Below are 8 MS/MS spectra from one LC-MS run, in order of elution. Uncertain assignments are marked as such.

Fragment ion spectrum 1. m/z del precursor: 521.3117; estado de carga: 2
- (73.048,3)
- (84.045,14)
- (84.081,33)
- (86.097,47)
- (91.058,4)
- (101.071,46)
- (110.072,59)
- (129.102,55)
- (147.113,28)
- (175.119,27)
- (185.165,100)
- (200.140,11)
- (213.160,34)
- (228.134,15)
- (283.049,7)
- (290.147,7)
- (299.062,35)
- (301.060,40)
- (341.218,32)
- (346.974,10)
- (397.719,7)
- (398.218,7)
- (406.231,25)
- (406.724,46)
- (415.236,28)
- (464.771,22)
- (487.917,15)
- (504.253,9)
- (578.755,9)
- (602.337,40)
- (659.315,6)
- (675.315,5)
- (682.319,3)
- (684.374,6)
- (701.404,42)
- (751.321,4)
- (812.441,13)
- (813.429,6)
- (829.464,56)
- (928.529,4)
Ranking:
1) LVQVNGQRK: high, 99%
Precursor error: -0.2 ppm
Matched intensity: 70%
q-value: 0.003
Peak assignments:
- (73.048,3) unassigned
- (84.045,14) Imm-Q-NH3
- (84.081,33) Imm-K-NH3
- (86.097,47) Imm-L/I
- (91.058,4) unassigned
- (101.071,46) Imm-Q
- (110.072,59) unassigned
- (129.102,55) y1-H2O
- (147.113,28) y1
- (175.119,27) unassigned
- (185.165,100) a2
- (200.140,11) int VQ-CO
- (213.160,34) b2
- (228.134,15) int VQ
- (283.049,7) unassigned
- (290.147,7) unassigned
- (299.062,35) unassigned
- (301.060,40) unassigned
- (341.218,32) b3
- (346.974,10) unassigned
- (397.719,7) unassigned
- (398.218,7) unassigned
- (406.231,25) unassigned
- (406.724,46) y7-NH3(2+)
- (415.236,28) y7(2+)
- (464.771,22) y8(2+)
- (487.917,15) unassigned
- (504.253,9) unassigned
- (578.755,9) unassigned
- (602.337,40) y5
- (659.315,6) unassigned
- (675.315,5) unassigned
- (682.319,3) unassigned
- (684.374,6) y6-NH3
- (701.404,42) y6
- (751.321,4) unassigned
- (812.441,13) y7-NH3
- (813.429,6) unassigned
- (829.464,56) y7
- (928.529,4) y8

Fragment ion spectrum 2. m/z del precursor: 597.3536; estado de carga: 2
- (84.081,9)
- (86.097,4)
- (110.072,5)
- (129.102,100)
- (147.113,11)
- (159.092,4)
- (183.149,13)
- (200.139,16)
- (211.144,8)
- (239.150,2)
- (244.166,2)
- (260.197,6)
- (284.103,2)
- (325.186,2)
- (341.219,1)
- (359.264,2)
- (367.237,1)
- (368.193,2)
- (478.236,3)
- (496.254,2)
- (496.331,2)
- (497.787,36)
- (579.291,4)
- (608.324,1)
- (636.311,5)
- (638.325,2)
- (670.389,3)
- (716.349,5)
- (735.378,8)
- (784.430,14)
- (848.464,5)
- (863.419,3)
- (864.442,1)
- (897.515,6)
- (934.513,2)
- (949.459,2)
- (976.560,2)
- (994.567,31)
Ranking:
1) AKPLNSSHVLK: high, 99%
Precursor error: -0.1 ppm
Matched intensity: 84%
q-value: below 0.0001
Peak assignments:
- (84.081,9) Imm-K-NH3
- (86.097,4) Imm-L/I
- (110.072,5) Imm-H
- (129.102,100) y1-H2O
- (147.113,11) y1
- (159.092,4) unassigned
- (183.149,13) int PL-CO
- (200.139,16) b2
- (211.144,8) int PL
- (239.150,2) unassigned
- (244.166,2) unassigned
- (260.197,6) y2
- (284.103,2) unassigned
- (325.186,2) int PLN
- (341.219,1) unassigned
- (359.264,2) y3
- (367.237,1) unassigned
- (368.193,2) unassigned
- (478.236,3) unassigned
- (496.254,2) unassigned
- (496.331,2) unassigned
- (497.787,36) y9(2+)
- (579.291,4) unassigned
- (608.324,1) unassigned
- (636.311,5) int PLNSSH
- (638.325,2) unassigned
- (670.389,3) y6
- (716.349,5) unassigned
- (735.378,8) unassigned
- (784.430,14) y7
- (848.464,5) unassigned
- (863.419,3) unassigned
- (864.442,1) unassigned
- (897.515,6) y8
- (934.513,2) b9
- (949.459,2) unassigned
- (976.560,2) y9-H2O
- (994.567,31) y9

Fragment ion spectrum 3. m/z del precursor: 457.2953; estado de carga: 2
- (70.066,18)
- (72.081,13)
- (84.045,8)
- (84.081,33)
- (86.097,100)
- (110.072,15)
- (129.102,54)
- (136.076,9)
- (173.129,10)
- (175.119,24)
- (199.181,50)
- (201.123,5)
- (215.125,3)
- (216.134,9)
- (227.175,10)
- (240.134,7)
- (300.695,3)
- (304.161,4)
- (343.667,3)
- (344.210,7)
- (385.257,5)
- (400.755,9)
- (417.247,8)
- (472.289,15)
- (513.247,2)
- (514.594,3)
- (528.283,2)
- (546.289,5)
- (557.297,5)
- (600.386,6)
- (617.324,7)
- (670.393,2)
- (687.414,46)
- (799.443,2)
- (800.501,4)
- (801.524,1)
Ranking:
1) IISKSPLR: high, 99%
Precursor error: +0.4 ppm
Matched intensity: 70%
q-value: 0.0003
Peak assignments:
- (70.066,18) Imm-P
- (72.081,13) unassigned
- (84.045,8) unassigned
- (84.081,33) Imm-K-NH3
- (86.097,100) Imm-L/I
- (110.072,15) unassigned
- (129.102,54) unassigned
- (136.076,9) unassigned
- (173.129,10) int IS-CO
- (175.119,24) y1
- (199.181,50) a2
- (201.123,5) int IS
- (215.125,3) unassigned
- (216.134,9) int SK
- (227.175,10) b2
- (240.134,7) unassigned
- (300.695,3) y5(2+)
- (304.161,4) unassigned
- (343.667,3) unassigned
- (344.210,7) y6(2+)
- (385.257,5) y3
- (400.755,9) y7(2+)
- (417.247,8) unassigned
- (472.289,15) y4
- (513.247,2) unassigned
- (514.594,3) unassigned
- (528.283,2) unassigned
- (546.289,5) unassigned
- (557.297,5) unassigned
- (600.386,6) y5
- (617.324,7) unassigned
- (670.393,2) y6-NH3
- (687.414,46) y6
- (799.443,2) unassigned
- (800.501,4) y7
- (801.524,1) unassigned

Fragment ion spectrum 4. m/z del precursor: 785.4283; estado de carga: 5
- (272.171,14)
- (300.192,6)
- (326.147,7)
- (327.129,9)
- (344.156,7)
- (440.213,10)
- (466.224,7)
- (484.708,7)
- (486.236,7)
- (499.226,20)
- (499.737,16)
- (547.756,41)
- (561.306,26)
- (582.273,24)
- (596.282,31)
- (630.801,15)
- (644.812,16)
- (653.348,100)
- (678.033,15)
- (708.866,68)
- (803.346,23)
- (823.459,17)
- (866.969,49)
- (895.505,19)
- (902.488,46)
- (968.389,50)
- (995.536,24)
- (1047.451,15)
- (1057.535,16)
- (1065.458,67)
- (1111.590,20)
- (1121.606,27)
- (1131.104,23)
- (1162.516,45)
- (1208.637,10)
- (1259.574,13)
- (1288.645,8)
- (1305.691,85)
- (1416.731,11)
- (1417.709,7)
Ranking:
1) QSQLQKENVVQKTPVVQNAASIVQPSPAHVGQQGLSK: low, 60%
2) something unlisted: low, 40%
Peak assignments:
- (272.171,14) unassigned
- (300.192,6) int SIV
- (326.147,7) b3-H2O
- (327.129,9) b3-NH3
- (344.156,7) b3
- (440.213,10) b4-NH3
- (466.224,7) unassigned
- (484.708,7) unassigned
- (486.236,7) unassigned
- (499.226,20) unassigned
- (499.737,16) unassigned
- (547.756,41) unassigned
- (561.306,26) y11(2+)
- (582.273,24) unassigned
- (596.282,31) unassigned
- (630.801,15) unassigned
- (644.812,16) unassigned
- (653.348,100) y13(2+)
- (678.033,15) unassigned
- (708.866,68) y14-NH3(2+)
- (803.346,23) unassigned
- (823.459,17) y16(2+)
- (866.969,49) y17(2+)
- (895.505,19) unassigned
- (902.488,46) y18(2+)
- (968.389,50) unassigned
- (995.536,24) unassigned
- (1047.451,15) unassigned
- (1057.535,16) unassigned
- (1065.458,67) unassigned
- (1111.590,20) unassigned
- (1121.606,27) y11
- (1131.104,23) b21-NH3(2+)
- (1162.516,45) unassigned
- (1208.637,10) y12
- (1259.574,13) unassigned
- (1288.645,8) unassigned
- (1305.691,85) y13
- (1416.731,11) y14-NH3
- (1417.709,7) unassigned

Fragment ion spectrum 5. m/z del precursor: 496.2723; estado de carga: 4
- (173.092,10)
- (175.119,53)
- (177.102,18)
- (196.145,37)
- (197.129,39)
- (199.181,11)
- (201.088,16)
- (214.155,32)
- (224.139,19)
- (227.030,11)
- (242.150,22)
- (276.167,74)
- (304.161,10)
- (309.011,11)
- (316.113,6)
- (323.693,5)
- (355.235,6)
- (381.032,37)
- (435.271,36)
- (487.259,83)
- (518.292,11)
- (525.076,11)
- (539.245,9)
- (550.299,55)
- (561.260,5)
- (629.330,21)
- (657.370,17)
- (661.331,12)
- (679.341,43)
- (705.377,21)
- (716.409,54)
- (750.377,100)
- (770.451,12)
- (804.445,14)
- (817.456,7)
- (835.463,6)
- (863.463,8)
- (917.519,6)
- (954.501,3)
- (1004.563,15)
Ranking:
1) LLQELQGERLQLQEER: fairly high, 90%
Precursor error: +0.4 ppm
Matched intensity: 11%
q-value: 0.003
Peak assignments:
- (173.092,10) unassigned
- (175.119,53) y1
- (177.102,18) unassigned
- (196.145,37) unassigned
- (197.129,39) unassigned
- (199.181,11) a2
- (201.088,16) unassigned
- (214.155,32) unassigned
- (224.139,19) unassigned
- (227.030,11) unassigned
- (242.150,22) unassigned
- (276.167,74) unassigned
- (304.161,10) y2
- (309.011,11) unassigned
- (316.113,6) unassigned
- (323.693,5) unassigned
- (355.235,6) b3
- (381.032,37) unassigned
- (435.271,36) unassigned
- (487.259,83) unassigned
- (518.292,11) unassigned
- (525.076,11) unassigned
- (539.245,9) unassigned
- (550.299,55) unassigned
- (561.260,5) y4
- (629.330,21) y10(2+)
- (657.370,17) unassigned
- (661.331,12) unassigned
- (679.341,43) unassigned
- (705.377,21) unassigned
- (716.409,54) unassigned
- (750.377,100) unassigned
- (770.451,12) unassigned
- (804.445,14) unassigned
- (817.456,7) unassigned
- (835.463,6) unassigned
- (863.463,8) unassigned
- (917.519,6) unassigned
- (954.501,3) unassigned
- (1004.563,15) unassigned

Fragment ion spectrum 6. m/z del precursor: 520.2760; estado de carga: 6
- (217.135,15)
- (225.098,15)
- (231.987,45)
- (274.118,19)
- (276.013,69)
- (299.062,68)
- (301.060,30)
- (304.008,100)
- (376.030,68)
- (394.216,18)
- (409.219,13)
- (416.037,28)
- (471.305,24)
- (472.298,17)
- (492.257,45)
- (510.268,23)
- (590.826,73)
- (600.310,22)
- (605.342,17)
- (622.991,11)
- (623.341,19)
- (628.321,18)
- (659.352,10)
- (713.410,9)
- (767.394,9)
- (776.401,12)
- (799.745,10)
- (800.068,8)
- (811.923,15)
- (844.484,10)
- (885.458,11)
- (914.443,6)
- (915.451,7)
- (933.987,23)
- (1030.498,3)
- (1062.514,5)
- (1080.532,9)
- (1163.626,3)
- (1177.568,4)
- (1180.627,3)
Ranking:
1) HSALTIPPAAGPHPFASFHPGLNPLERER: fairly high, 90%
Precursor error: +0.6 ppm
Matched intensity: 34%
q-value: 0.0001
Peak assignments:
- (217.135,15) unassigned
- (225.098,15) b2
- (231.987,45) unassigned
- (274.118,19) unassigned
- (276.013,69) unassigned
- (299.062,68) unassigned
- (301.060,30) unassigned
- (304.008,100) unassigned
- (376.030,68) unassigned
- (394.216,18) y10(3+)
- (409.219,13) b4
- (416.037,28) unassigned
- (471.305,24) unassigned
- (472.298,17) unassigned
- (492.257,45) b5-H2O
- (510.268,23) b5
- (590.826,73) y10(2+)
- (600.310,22) unassigned
- (605.342,17) b6-H2O
- (622.991,11) y16(3+)
- (623.341,19) unassigned
- (628.321,18) unassigned
- (659.352,10) y11(2+)
- (713.410,9) unassigned
- (767.394,9) y21(3+)
- (776.401,12) y13(2+)
- (799.745,10) y22(3+)
- (800.068,8) unassigned
- (811.923,15) y14(2+)
- (844.484,10) unassigned
- (885.458,11) y15(2+)
- (914.443,6) unassigned
- (915.451,7) unassigned
- (933.987,23) y16(2+)
- (1030.498,3) unassigned
- (1062.514,5) unassigned
- (1080.532,9) unassigned
- (1163.626,3) y10-NH3
- (1177.568,4) unassigned
- (1180.627,3) y10

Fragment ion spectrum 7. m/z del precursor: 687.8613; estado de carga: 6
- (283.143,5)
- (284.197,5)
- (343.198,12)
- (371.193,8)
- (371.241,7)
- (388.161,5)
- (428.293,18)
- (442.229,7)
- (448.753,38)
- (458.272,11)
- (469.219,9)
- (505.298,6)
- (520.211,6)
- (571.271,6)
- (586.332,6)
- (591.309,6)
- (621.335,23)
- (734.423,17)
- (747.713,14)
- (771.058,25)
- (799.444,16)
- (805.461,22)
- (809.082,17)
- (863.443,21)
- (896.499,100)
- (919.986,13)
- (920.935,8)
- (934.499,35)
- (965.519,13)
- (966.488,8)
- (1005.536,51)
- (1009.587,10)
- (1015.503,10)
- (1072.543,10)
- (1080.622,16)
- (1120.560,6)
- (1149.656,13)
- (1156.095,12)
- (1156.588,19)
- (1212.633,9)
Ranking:
1) NGSFNPAISNIFKPTSQHYRNPSSNALVALPSFHPALK: low, 60%
2) something unlisted: low, 40%
Peak assignments:
- (283.143,5) int NPA
- (284.197,5) int ALV
- (343.198,12) unassigned
- (371.193,8) unassigned
- (371.241,7) unassigned
- (388.161,5) b4-H2O
- (428.293,18) y4
- (442.229,7) unassigned
- (448.753,38) y8(2+)
- (458.272,11) unassigned
- (469.219,9) int PSFH
- (505.298,6) y9(2+)
- (520.211,6) b5
- (571.271,6) int HYRN
- (586.332,6) unassigned
- (591.309,6) unassigned
- (621.335,23) unassigned
- (734.423,17) unassigned
- (747.713,14) unassigned
- (771.058,25) unassigned
- (799.444,16) y7
- (805.461,22) unassigned
- (809.082,17) unassigned
- (863.443,21) unassigned
- (896.499,100) y8
- (919.986,13) unassigned
- (920.935,8) unassigned
- (934.499,35) unassigned
- (965.519,13) unassigned
- (966.488,8) unassigned
- (1005.536,51) unassigned
- (1009.587,10) y9
- (1015.503,10) unassigned
- (1072.543,10) unassigned
- (1080.622,16) y10
- (1120.560,6) unassigned
- (1149.656,13) unassigned
- (1156.095,12) unassigned
- (1156.588,19) unassigned
- (1212.633,9) unassigned

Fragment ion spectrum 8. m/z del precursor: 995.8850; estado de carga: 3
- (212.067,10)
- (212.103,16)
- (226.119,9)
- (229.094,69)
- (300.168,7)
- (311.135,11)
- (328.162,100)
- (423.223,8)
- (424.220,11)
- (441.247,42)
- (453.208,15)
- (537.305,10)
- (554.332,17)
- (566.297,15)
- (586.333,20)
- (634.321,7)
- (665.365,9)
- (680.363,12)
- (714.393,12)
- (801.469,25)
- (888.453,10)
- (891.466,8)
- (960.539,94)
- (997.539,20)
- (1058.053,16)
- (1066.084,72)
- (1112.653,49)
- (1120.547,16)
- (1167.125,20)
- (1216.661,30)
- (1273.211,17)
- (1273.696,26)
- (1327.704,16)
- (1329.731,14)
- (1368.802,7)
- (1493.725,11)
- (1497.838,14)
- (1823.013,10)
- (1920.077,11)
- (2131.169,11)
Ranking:
1) NNVLIVCVPNPPLDEKQPTLPATMLIR: fairly high, 90%
Precursor error: +4.7 ppm
Matched intensity: 78%
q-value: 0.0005
Peak assignments:
- (212.067,10) b2-NH3
- (212.103,16) int PN
- (226.119,9) int QP
- (229.094,69) b2
- (300.168,7) a3
- (311.135,11) b3-NH3
- (328.162,100) b3
- (423.223,8) int PPLD
- (424.220,11) b4-NH3
- (441.247,42) b4
- (453.208,15) unassigned
- (537.305,10) b5-NH3
- (554.332,17) b5
- (566.297,15) unassigned
- (586.333,20) unassigned
- (634.321,7) int PNPPLD
- (665.365,9) unassigned
- (680.363,12) int PPLDEK
- (714.393,12) unassigned
- (801.469,25) y7
- (888.453,10) unassigned
- (891.466,8) unassigned
- (960.539,94) y17(2+)
- (997.539,20) unassigned
- (1058.053,16) unassigned
- (1066.084,72) y19(2+)
- (1112.653,49) y10
- (1120.547,16) unassigned
- (1167.125,20) y21(2+)
- (1216.661,30) y22(2+)
- (1273.211,17) y23(2+)
- (1273.696,26) unassigned
- (1327.704,16) unassigned
- (1329.731,14) y24(2+)
- (1368.802,7) y12
- (1493.725,11) unassigned
- (1497.838,14) y13
- (1823.013,10) y16
- (1920.077,11) y17
- (2131.169,11) y19

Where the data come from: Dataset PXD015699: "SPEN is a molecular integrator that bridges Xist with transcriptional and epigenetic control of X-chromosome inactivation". Origin (species): Mus musculus. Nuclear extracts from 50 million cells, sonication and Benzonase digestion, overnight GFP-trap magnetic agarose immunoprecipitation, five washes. Experimental condition: material: nuclear extract; extract: GFP-trap immunoprecipitate. For digestion, trypsin was used. Fragmentation by HCD; spectra measured on Q Exactive HF-X.